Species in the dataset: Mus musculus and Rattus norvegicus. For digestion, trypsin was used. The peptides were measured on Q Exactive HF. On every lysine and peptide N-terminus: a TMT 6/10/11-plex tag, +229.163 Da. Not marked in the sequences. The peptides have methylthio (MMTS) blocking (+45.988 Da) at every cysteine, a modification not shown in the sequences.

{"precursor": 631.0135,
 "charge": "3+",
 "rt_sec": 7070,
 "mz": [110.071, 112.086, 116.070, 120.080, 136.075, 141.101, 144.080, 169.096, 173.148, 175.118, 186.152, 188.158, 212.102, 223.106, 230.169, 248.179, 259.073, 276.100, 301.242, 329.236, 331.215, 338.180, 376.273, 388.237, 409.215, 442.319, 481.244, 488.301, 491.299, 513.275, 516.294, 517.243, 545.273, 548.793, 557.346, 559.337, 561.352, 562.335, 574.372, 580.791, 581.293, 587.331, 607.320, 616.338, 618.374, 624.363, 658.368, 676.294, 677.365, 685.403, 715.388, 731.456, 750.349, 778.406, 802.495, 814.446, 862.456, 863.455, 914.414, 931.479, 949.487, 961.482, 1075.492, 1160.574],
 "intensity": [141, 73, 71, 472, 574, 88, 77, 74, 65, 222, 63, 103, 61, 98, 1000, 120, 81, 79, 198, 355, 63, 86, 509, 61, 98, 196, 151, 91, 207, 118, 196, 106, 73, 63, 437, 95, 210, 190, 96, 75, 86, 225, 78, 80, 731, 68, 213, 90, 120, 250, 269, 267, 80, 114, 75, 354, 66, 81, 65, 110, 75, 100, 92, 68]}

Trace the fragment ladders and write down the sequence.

Taking the precursor at m/z 631.0135 with its charge of 3+, we get a neutral mass of 1890.019 Da.

y ions read from the C-terminal end; the starting point is water plus a proton (19.018):
y1 376.273: +357.255 = K(+229.16)
y3 561.352: +185.079 = possibly A + N, or G + Q (order not shown)
y4 618.374: +57.022 = G
y5 731.456: +113.082 = L/I
y6 802.495: +71.039 = A
Final y -> MH+: 1088.53 = an unread stretch

b series, reading in from the N-terminus, initial value a proton (1.007):
b1 329.236: +328.229 = V with the terminal +229.16
b2 442.319: +113.083 = L/I
b3 557.346: +115.027 = D
b4 685.403: +128.057 = Q
b5 814.446: +129.043 = E
b6 961.482: +147.036 = M(+15.99)
b8 1160.574: +199.092 = possibly A + Q (order not shown)

Given the precursor mass, the b ion at 961.482 and the y ion at 802.495 break bonds that are 128.06 apart: Q

Combined: VLDQEM(+15.99)QALG{185.079}K. These steps give only the mass of each gap. I and L are not distinguished.

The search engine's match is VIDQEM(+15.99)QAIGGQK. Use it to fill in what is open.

185.079: GQ, 185.080 by calculation
Calculated mass 1890.029 Da; observed 1890.019 Da.

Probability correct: 99%
Peak annotations: tag ion at 230.17 | a1 at 301.24 | b1 at 329.24 | y1 at 376.27 | b2 at 442.32 | b3 at 557.35 | y3 at 561.35 | y4 at 618.37 | b4 at 685.40 | y5 at 731.46 | y6 at 802.50 | b5 at 814.45 | b6 at 961.48 | b8 at 1160.57